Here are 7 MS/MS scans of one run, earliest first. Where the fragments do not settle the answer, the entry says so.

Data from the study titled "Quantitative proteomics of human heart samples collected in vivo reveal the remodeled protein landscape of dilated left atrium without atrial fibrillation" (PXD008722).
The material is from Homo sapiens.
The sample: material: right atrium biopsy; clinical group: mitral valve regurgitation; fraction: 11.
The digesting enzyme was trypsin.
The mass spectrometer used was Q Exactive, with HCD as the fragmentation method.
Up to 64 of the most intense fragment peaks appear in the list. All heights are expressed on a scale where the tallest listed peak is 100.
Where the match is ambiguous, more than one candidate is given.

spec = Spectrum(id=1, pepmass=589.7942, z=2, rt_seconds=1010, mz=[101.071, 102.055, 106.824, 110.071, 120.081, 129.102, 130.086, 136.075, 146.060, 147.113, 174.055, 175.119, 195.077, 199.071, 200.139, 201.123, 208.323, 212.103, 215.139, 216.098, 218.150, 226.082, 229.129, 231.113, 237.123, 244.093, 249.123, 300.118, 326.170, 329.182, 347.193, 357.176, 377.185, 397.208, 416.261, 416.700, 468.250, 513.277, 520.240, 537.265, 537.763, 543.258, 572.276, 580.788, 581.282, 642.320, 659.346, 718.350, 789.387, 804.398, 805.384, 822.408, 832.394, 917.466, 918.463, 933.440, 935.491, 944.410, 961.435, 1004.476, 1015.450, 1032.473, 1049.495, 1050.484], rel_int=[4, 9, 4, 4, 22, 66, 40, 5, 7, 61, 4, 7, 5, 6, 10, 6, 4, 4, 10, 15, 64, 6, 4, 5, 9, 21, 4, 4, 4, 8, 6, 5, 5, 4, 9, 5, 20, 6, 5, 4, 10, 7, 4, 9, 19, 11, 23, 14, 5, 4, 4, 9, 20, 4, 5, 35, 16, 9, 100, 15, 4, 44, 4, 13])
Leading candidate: NEIREW(kyn)EAK (0.90)
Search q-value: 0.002; Order not shown by the fragments: N1-E2
Fragment assignments:
  147.11 y1
  218.15 y2
  347.19 y3
  537.27 y4
  822.41 y6
  935.49 y7
  468.25 y7(2+)
  244.09 b2
  357.18 b3
  513.28 b4
  642.32 b5
  832.39 b6
  416.70 b6(2+)
  961.44 b7
  1032.47 b8
  129.10 y1-H2O
  130.09 y1-NH3
  200.14 y2-H2O
  201.12 y2-NH3
  520.24 y4-NH3
  804.40 y6-H2O
  805.38 y6-NH3
  918.46 y7-NH3
  226.08 b2-H2O
  944.41 b7-NH3
  1015.45 b8-NH3
  216.10 a2
  329.18 a3
  933.44 a7
  1004.48 a8
  580.79 precursor-H2O(2+)
  581.28 precursor-NH3(2+)
  102.06 imm E

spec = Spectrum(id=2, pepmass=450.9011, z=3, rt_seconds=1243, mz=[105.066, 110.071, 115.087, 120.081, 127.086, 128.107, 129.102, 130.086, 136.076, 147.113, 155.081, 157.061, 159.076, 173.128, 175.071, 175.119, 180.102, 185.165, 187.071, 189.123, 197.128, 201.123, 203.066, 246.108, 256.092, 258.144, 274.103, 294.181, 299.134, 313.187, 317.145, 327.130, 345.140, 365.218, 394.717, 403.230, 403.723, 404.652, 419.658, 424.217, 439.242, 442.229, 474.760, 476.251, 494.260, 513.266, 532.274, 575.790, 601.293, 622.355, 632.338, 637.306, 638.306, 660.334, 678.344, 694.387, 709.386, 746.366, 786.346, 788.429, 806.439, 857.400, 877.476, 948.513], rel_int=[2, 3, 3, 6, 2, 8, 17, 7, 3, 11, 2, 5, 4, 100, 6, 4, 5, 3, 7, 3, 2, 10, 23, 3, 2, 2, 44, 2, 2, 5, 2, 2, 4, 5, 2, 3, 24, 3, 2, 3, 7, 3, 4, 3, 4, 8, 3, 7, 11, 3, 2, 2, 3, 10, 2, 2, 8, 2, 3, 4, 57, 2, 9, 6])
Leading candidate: SISN(deam)AAPSKEAFK (0.99)
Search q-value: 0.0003; Order not shown by the fragments: S1-I2
Fragment assignments:
  147.11 y1
  294.18 y2
  365.22 y3
  494.26 y4
  622.36 y5
  709.39 y6
  806.44 y7
  403.72 y7(2+)
  877.48 y8
  439.24 y8(2+)
  948.51 y9
  474.76 y9(2+)
  532.27 y10(2+)
  575.79 y11(2+)
  201.12 b2
  129.10 y1-H2O
  130.09 y1-NH3
  476.25 y4-H2O
  788.43 y7-H2O
  394.72 y7-H2O(2+)
  173.13 a2
  159.08 N(deam)A-CO internal
  175.07 SN(deam)-CO internal
  187.07 N(deam)A internal
  203.07 SN(deam) internal
  256.09 SN(deam)A-H2O internal
  258.14 KE internal
  274.10 SN(deam)A internal
  313.19 PSK internal
  345.14 SN(deam)AA internal
  442.23 PSKE internal
  513.27 PSKEA internal
  660.33 PSKEAF internal
  120.08 imm F

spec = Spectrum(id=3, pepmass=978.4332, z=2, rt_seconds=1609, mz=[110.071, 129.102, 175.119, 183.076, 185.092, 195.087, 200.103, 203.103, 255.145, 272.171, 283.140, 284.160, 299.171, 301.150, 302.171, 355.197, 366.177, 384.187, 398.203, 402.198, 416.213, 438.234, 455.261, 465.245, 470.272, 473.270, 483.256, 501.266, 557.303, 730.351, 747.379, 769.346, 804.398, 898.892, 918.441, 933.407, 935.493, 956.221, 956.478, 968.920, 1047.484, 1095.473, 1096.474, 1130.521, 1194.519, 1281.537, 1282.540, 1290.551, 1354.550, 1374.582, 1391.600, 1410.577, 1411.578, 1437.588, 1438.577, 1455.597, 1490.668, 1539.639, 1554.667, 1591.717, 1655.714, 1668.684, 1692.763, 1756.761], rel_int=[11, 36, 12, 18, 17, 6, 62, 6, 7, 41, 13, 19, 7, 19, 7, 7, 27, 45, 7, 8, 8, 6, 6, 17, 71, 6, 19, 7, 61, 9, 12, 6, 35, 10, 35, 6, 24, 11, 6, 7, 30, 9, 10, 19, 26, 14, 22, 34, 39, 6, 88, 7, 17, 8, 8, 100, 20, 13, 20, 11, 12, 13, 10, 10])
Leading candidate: AQTTVTC(cam)M(ox)ENGW(kyn)SPTPR (0.90)
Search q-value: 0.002; Order not shown by the fragments: A1-Q2, P14-T15
Fragment assignments:
  175.12 y1
  272.17 y2
  470.27 y4
  557.30 y5
  747.38 y6
  804.40 y7
  918.44 y8
  1047.48 y9
  1194.52 y10
  1354.55 y11
  1455.60 y12
  1554.67 y13
  1655.71 y14
  1756.76 y15
  200.10 b2
  301.15 b3
  402.20 b4
  501.27 b5
  255.15 y2-NH3
  730.35 y6-NH3
  1130.52 y10-CH4SO
  1290.55 y11-CH4SO
  1391.60 y12-CH4SO
  1437.59 y12-H2O
  1438.58 y12-NH3
  1490.67 y13-CH4SO
  1591.72 y14-CH4SO
  1692.76 y15-CH4SO
  183.08 b2-NH3
  283.14 b3-H2O
  384.19 b4-H2O
  483.26 b5-H2O
  473.27 a5
  185.09 SP internal
  203.10 TT internal
  284.16 TTV-H2O internal
  302.17 TTV internal

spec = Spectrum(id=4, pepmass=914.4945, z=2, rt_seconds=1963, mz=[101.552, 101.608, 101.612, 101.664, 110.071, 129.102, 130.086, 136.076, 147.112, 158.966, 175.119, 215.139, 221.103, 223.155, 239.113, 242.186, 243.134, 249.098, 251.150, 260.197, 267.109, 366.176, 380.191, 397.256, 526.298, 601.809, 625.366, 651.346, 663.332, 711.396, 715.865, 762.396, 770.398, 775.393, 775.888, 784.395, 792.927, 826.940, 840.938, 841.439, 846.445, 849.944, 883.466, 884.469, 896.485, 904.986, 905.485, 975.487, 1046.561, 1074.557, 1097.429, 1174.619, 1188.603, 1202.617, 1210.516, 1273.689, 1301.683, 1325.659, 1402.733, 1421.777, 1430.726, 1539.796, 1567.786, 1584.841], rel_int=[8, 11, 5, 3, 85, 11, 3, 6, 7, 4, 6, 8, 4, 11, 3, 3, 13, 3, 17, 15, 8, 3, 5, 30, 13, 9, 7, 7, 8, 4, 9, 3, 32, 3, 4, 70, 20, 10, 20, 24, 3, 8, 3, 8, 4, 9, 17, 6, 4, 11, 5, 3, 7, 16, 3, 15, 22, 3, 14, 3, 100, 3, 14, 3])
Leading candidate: LEYGGLGREVQVEHIK with an M+1 precursor (0.99)
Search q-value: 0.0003; Order not shown by the fragments: L1-E2, G4-R8
Fragment assignments:
  147.11 y1
  260.20 y2
  397.26 y3
  526.30 y4
  625.37 y5
  1421.78 y13
  711.40 y13(2+)
  1584.84 y14
  792.93 y14(2+)
  243.13 b2
  846.45 b8
  975.49 b9
  1074.56 b10
  1202.62 b11
  601.81 b11(2+)
  1301.68 b12
  651.35 b12(2+)
  1430.73 b13
  715.87 b13(2+)
  1567.79 b14
  784.40 b14(2+)
  840.94 b15(2+)
  129.10 y1-H2O
  130.09 y1-NH3
  242.19 y2-H2O
  775.39 b14-H2O(2+)
  775.89 b14-NH3(2+)
  215.14 a2
  1046.56 a10
  1174.62 a11
  1273.69 a12
  1402.73 a13
  1539.80 a14
  904.99 precursor-H2O(2+)
  905.49 precursor-NH3(2+)
  223.16 HI-CO internal
  239.11 EH-CO internal
  249.10 EH-H2O internal
  251.15 HI internal
  267.11 EH internal
  366.18 VEH internal
  380.19 EHI internal
  110.07 imm H
  136.08 imm Y
  841.44 b15(2+) isotope

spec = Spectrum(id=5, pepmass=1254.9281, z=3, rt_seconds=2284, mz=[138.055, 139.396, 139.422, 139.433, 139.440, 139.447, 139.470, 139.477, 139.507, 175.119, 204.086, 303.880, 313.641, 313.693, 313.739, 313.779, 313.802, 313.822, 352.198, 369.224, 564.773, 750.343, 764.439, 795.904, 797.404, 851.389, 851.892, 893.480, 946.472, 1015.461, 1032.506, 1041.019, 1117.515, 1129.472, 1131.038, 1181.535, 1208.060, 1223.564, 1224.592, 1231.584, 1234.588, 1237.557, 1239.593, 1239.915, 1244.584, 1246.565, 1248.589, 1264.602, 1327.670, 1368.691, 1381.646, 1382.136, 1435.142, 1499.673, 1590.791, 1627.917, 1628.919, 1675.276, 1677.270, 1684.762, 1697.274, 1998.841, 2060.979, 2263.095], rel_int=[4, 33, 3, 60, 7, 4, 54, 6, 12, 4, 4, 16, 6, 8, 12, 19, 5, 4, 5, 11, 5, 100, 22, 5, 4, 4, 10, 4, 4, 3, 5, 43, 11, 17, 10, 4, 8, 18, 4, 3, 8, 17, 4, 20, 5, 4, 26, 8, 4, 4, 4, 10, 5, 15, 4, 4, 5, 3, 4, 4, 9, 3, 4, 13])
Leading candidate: RREAEQAASEAAGGDTTPGSSPSSLYYEEPLGQPPR with an M+1 precursor (0.90)
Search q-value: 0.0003; Order not shown by the fragments: R1-S9, G13-D15, P18-S21, P22-E28, P30-Q33
Fragment assignments:
  175.12 y1
  369.22 y3
  764.44 y7
  893.48 y8
  2060.98 y19
  2263.10 y21
  1246.57 y24(2+)
  1382.14 y27(2+)
  564.77 b10(2+)
  1499.67 b15
  750.34 b15(2+)
  851.39 b17(2+)
  1015.46 b21(2+)
  1435.14 b28(2+)
  1697.27 b33(2+)
  352.20 y3-NH3
  1237.56 y24-H2O(2+)
  1684.76 b17-NH3
  1248.59 precursor-H2O(3+)
  851.89 b17(2+) isotope

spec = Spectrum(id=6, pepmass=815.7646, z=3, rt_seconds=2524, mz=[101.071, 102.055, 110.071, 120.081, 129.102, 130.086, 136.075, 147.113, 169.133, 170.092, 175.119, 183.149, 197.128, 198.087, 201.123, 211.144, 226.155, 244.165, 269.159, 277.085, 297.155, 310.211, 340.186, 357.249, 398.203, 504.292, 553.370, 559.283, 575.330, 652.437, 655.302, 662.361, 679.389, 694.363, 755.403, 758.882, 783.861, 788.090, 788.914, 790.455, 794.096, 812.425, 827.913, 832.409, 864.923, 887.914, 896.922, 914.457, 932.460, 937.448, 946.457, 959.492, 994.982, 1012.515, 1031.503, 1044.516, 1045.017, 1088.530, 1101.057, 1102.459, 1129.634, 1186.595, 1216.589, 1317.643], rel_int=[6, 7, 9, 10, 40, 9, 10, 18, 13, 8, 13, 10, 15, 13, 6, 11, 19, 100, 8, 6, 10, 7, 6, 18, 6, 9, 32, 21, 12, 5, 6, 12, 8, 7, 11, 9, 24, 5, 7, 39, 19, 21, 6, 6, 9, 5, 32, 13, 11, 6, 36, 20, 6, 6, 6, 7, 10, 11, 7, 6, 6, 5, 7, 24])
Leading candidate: TRFVASKPLEEEEM(ox)EVPVLPK with an M+1 precursor (0.90)
Order not shown by the fragments: T1-V4, P8-E10
Fragment assignments:
  147.11 y1
  244.17 y2
  357.25 y3
  553.37 y5
  652.44 y6
  1186.60 y10
  827.91 y14(2+)
  504.29 b4
  575.33 b5
  662.36 b6
  790.46 b7
  1129.63 b10
  694.36 b12(2+)
  758.88 b13(2+)
  832.41 b14(2+)
  896.92 b15(2+)
  946.46 b16(2+)
  994.98 b17(2+)
  1044.52 b18(2+)
  1101.06 b19(2+)
  129.10 y1-H2O
  130.09 y1-NH3
  226.16 y2-H2O
  887.91 b15-H2O(2+)
  937.45 b16-H2O(2+)
  794.10 precursor-CH4SO(3+)
  169.13 VP-CO internal
  183.15 PL-CO internal
  197.13 VP internal
  211.14 PL internal
  277.09 EM(ox) internal
  310.21 PVL internal
  340.19 PLE internal
  102.06 imm E
  120.08 imm F
  1045.02 b18(2+) isotope

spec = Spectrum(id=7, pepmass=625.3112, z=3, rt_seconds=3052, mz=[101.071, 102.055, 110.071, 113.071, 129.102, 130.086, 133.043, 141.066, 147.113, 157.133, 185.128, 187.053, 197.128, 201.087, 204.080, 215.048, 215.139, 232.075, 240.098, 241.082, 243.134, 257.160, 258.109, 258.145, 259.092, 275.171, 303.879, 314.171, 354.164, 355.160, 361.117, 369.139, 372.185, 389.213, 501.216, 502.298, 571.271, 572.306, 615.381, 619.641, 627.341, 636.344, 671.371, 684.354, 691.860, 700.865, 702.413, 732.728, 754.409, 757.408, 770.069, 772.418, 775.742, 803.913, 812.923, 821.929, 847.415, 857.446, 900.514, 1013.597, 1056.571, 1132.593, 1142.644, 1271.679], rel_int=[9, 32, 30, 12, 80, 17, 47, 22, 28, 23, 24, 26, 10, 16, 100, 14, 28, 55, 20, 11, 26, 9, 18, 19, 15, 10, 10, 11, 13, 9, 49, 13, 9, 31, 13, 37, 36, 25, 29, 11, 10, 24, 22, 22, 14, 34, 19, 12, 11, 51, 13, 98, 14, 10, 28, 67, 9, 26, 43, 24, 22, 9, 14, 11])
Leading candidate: C(cam)AELEEELKTVTN(-nh3)NLK (0.35); alternatively C(cam)AELEEELKTVTNN(-nh3)LK (0.35)
The site of the modification is ambiguous.
Fragment assignments for the leading candidate:
  147.11 y1
  572.31 y5
  671.37 y6
  772.42 y7
  900.51 y8
  1013.60 y9
  1142.64 y10
  1271.68 y11
  636.34 y11(2+)
  700.87 y12(2+)
  757.41 y13(2+)
  821.93 y14(2+)
  857.45 y15(2+)
  232.08 b2
  361.12 b3
  129.10 y1-H2O
  130.09 y1-NH3
  754.41 y7-H2O
  627.34 y11-H2O(2+)
  691.86 y12-H2O(2+)
  812.92 y14-H2O(2+)
  133.04 a1
  204.08 a2
  619.64 precursor-NH3(3+)
  201.09 AE internal
  215.14 EL-CO internal
  241.08 EE-H2O internal
  243.13 EL internal
  259.09 EE internal
  314.17 AEL internal
  501.22 ELEE internal
  102.06 imm E